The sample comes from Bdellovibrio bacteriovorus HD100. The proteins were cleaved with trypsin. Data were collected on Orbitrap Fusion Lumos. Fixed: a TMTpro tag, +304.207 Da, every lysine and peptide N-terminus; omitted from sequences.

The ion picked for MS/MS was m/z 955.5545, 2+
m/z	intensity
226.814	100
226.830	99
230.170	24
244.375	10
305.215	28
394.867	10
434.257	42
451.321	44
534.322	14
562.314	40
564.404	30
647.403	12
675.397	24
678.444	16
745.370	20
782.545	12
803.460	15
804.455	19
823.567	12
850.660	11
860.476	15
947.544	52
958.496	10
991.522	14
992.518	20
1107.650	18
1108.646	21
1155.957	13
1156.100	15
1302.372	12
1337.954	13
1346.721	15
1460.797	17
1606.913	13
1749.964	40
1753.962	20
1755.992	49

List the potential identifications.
{"EQLQGMLQNLK": 0.99}

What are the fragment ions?
451.321 = y1, 564.404 = y2, 678.444 = y3, 1107.650 = y7, 434.257 = b1, 562.314 = b2, 675.397 = b3, 803.460 = b4, 860.476 = b5, 991.522 = b6, 1346.721 = b9, 534.322 = a2, 647.403 = a3, 305.215 = intact tag, 1108.646 = y7 M+1

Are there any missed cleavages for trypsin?
The peptide contains none.

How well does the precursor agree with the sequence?
With a calculated m/z of 955.5549, the error comes to -0.4 ppm.